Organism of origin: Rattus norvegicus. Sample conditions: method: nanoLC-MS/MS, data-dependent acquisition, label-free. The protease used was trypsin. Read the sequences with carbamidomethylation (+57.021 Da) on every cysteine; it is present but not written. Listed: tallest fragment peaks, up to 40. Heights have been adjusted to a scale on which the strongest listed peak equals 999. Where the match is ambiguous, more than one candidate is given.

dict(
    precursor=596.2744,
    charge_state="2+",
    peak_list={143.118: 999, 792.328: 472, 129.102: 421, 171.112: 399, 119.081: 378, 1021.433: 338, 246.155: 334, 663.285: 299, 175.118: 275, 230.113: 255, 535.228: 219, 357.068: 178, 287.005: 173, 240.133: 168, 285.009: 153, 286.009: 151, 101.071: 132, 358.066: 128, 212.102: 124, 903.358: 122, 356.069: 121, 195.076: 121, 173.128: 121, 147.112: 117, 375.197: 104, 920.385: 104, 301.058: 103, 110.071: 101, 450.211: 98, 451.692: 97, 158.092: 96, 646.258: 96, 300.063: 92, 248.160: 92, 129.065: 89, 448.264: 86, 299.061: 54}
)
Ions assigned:
- imm. Q, 101.071
- a2, 143.118
- y1-NH3, 158.092
- b2, 171.112
- y1, 175.118
- internal-TQ-H2O, 212.102
- internal-TQ, 230.113
- y2, 246.155
- y3, 375.197
- y7-H2O(2+), 451.692
- y4, 535.228
- y5-NH3, 646.258
- y5, 663.285
- y6, 792.328
- y7-NH3, 903.358
- y7, 920.385
- y8, 1021.433
Top hit: GITQEQCEAR - high
Modified residues: only the fixed ones
Precursor mass error: -0.6 ppm
Matched intensity: 60%
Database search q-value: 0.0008
Source protein: Lysosomal alpha-glucosidase (Gaa, Q6P7A9)
Organism: Rattus norvegicus
Precursor neutral mass: 1190.534 Da